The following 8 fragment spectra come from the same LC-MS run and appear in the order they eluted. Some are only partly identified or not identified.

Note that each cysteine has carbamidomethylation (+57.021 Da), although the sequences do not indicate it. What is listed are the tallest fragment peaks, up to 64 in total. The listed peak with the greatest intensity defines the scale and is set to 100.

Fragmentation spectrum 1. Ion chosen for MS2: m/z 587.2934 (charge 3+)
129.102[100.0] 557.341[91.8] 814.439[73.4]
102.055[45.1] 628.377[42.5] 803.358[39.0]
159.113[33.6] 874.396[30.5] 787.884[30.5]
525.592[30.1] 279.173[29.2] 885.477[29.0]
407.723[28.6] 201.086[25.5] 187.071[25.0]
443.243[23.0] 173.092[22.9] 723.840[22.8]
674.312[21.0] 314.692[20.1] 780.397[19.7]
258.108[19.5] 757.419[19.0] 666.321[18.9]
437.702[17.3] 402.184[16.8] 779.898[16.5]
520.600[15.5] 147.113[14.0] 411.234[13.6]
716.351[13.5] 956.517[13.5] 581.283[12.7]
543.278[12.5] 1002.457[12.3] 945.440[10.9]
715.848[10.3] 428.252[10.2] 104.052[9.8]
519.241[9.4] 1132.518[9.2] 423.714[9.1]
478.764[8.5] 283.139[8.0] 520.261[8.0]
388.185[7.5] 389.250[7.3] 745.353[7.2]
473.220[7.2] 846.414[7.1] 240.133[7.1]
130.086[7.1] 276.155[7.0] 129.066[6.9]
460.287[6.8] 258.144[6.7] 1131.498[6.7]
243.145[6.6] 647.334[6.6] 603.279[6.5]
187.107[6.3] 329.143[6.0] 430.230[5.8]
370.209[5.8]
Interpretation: unknown

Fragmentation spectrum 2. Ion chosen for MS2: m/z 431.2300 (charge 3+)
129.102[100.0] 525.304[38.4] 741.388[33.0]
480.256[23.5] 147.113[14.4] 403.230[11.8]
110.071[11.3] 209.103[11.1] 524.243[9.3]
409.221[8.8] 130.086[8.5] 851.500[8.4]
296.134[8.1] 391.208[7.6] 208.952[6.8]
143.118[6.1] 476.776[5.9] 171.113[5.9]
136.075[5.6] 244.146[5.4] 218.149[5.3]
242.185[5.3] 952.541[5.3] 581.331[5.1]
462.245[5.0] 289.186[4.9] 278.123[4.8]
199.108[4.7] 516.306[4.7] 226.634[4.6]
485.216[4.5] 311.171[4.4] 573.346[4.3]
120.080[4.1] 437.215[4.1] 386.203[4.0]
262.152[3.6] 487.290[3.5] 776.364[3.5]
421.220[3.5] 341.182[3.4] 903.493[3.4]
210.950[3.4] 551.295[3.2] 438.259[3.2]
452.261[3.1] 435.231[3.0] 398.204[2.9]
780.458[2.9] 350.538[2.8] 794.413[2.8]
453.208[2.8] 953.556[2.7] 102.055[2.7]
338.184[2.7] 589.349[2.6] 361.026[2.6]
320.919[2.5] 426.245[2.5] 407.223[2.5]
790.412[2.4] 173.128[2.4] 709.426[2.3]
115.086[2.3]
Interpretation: AHSIAAQ(-nh3)GGINAAK
Certainty: 70%
Annotated peaks:
110.07	immonium H
129.10	y1-H2O
130.09	y1-NH3
147.11	y1
209.10	b2
218.15	y2
278.12	b3-H2O
289.19	y3
296.13	b3
338.18	HSI internal
386.20	y4-NH3
391.21	b4-H2O
398.20	y9-NH3++
403.23	y4
409.22	b4
452.26	a5
462.25	b5-H2O
480.26	b5
551.30	b6
741.39	y8
776.36	b9

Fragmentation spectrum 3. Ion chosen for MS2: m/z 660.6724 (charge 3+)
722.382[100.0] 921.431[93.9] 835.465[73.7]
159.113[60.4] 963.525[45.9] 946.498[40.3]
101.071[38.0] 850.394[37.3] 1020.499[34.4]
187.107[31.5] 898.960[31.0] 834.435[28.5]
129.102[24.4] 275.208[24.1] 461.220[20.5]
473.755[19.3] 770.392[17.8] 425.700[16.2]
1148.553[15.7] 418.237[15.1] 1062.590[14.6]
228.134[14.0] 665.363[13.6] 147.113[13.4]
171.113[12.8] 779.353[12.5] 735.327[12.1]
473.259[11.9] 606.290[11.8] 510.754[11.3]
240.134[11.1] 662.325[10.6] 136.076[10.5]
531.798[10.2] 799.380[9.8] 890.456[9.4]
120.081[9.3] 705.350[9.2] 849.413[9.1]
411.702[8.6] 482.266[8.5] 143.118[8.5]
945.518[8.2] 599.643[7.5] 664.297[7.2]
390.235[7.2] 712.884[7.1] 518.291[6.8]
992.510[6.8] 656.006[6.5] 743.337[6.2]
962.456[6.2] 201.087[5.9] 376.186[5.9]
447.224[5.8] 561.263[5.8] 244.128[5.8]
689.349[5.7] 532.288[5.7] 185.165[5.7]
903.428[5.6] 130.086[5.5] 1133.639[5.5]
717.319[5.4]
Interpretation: unassigned

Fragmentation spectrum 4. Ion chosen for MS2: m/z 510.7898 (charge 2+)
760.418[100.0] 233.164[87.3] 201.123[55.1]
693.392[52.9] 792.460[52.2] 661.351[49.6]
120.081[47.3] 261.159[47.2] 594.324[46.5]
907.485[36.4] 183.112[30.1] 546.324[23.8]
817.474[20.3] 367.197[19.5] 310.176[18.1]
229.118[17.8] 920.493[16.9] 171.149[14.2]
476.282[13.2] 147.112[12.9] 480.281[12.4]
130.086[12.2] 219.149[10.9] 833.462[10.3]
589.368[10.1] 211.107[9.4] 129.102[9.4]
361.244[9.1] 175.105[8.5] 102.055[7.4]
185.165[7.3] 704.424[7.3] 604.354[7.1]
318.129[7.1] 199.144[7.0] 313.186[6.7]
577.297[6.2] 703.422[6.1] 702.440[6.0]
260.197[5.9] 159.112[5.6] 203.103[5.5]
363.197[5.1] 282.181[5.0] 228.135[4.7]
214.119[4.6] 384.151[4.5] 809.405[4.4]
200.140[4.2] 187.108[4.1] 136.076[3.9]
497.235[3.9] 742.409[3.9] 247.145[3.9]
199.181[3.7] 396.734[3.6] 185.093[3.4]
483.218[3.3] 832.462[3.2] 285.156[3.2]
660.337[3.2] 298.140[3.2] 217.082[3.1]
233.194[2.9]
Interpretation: EVVVNIGYK
Certainty: 85%
Annotated peaks:
102.06	a1
129.10	y1-H2O
130.09	y1-NH3
136.08	immonium Y
147.11	y1
201.12	a2
211.11	b2-H2O
229.12	b2
285.16	NIG internal
310.18	y2
313.19	VVN internal
367.20	y3
396.73	y7++
480.28	y4
577.30	y5-NH3
594.32	y5
693.39	y6
792.46	y7

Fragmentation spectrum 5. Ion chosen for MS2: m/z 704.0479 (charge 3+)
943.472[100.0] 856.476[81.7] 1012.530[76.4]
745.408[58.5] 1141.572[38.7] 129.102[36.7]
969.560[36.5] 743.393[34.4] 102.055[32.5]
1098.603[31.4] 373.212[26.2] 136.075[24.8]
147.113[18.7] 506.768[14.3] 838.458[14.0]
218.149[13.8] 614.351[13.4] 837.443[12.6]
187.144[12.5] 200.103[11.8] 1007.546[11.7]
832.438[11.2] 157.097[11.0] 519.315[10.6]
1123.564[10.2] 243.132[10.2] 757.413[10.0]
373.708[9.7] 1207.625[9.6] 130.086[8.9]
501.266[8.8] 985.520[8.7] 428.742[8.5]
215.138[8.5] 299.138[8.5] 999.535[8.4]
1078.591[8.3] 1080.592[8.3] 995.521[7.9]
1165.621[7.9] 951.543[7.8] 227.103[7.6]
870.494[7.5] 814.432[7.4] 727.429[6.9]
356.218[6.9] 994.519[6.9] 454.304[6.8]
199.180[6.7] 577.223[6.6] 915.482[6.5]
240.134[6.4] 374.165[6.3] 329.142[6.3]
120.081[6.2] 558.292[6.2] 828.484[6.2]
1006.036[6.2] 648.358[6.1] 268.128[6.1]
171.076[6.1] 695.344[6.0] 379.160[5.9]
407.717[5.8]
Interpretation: VGDTKIELLEPT(-h2o)SPESTIAK
Certainty: 60%
Lower-ranked matches: VGDTKIELLEPTS(-h2o)PESTIAK, 25%
The peaks do not settle the modification site.
Annotated peaks for the leading candidate:
102.06	immonium E
129.10	a2
130.09	y1-NH3
147.11	y1
157.10	b2
171.08	T(-h2o)S internal
187.14	TI-CO internal
215.14	TI internal
218.15	y2
227.10	EP internal
243.13	IE internal
268.13	PT(-h2o)S internal
356.22	IEL internal
407.72	y8-H2O++
428.74	b8++
501.27	b5
506.77	y10++
519.32	y5
614.35	b6
648.36	y6
743.39	b7
745.41	y7
814.43	y8-H2O
828.48	a8
832.44	y8
838.46	b8-H2O
856.48	b8
915.48	y9
951.54	b9-H2O
969.56	b9
994.52	y10-H2O
995.52	y10-H2O isotope
1006.04	y19++
1012.53	y10
1080.59	b10-H2O
1098.60	b10
1123.56	y11-H2O
1141.57	y11

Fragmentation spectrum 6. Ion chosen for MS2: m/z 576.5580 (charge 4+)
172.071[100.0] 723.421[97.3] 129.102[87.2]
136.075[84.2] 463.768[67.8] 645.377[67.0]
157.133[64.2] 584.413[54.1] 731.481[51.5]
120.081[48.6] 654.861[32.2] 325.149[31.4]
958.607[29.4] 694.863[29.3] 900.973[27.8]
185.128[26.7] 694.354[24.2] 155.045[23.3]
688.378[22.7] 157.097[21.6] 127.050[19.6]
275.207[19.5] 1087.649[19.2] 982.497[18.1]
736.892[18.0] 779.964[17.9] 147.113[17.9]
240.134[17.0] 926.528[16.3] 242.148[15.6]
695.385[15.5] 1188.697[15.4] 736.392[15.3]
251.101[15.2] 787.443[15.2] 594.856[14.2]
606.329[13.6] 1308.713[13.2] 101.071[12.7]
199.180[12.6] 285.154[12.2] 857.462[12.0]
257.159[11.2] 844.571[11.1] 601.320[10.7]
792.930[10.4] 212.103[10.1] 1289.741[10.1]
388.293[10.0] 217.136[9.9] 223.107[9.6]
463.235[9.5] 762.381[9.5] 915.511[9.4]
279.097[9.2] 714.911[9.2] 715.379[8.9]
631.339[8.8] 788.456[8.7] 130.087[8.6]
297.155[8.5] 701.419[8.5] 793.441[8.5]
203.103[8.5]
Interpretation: no confident match

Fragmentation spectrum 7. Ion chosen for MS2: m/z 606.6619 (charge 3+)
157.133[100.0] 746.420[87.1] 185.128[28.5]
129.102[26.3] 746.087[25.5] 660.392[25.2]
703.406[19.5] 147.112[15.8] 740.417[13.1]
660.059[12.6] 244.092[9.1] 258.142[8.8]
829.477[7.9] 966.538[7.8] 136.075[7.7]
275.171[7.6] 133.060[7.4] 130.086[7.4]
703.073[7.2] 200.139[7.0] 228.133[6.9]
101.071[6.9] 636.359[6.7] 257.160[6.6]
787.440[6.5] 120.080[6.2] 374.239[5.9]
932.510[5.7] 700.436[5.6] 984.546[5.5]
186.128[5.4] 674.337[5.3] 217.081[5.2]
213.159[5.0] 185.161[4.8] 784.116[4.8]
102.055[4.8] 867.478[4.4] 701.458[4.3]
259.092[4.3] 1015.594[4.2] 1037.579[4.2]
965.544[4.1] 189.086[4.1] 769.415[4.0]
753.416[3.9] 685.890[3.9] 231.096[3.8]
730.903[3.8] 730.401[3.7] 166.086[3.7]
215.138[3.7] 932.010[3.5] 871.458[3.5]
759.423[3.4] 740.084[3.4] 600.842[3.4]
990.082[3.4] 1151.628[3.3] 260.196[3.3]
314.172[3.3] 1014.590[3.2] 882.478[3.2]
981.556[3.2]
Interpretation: DQLVLNPYKAPAMDLK picked at isotope +2
Certainty: 40%
Annotated peaks:
101.07	immonium Q
129.10	y1-H2O
130.09	y1-NH3
136.08	immonium Y
147.11	y1
244.09	b2
260.20	y2
730.40	y13++
730.90	y13++ isotope

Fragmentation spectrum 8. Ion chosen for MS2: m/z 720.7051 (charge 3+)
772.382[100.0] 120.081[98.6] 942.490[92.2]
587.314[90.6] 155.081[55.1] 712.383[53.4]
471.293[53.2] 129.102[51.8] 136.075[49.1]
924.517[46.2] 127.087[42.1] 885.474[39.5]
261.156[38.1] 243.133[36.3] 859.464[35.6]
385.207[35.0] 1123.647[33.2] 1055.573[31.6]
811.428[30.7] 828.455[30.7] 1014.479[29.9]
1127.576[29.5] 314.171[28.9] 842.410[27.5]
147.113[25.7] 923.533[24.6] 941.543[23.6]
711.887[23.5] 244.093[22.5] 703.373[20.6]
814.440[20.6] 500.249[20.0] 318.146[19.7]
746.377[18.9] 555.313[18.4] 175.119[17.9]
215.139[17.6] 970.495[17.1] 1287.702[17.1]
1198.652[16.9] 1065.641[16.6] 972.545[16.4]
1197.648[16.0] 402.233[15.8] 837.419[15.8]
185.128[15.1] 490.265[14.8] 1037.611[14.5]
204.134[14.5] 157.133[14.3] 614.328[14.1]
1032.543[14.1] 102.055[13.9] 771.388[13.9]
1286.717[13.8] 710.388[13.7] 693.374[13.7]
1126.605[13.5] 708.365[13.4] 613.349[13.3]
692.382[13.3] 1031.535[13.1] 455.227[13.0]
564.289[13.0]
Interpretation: NEIKLN(deam)GDELFANIPTQNK picked at isotope +1
Certainty: 90%
Annotated peaks:
102.06	immonium E
120.08	immonium F
129.10	y1-H2O
147.11	y1
244.09	b2
261.16	y2
490.27	y4
564.29	b10++
587.31	y5
772.38	y14-H2O++
814.44	y7
885.47	y8
1014.48	b9
1032.54	y9
1127.58	b10

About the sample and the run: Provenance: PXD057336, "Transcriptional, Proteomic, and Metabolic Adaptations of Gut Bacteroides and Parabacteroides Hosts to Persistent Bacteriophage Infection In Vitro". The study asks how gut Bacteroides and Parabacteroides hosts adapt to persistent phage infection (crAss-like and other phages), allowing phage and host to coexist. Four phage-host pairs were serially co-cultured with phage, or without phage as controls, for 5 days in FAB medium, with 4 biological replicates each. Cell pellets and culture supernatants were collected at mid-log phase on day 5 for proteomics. The enzyme used for digestion was trypsin. Which instrument and fragmentation? Orbitrap Exploris 480 and HCD.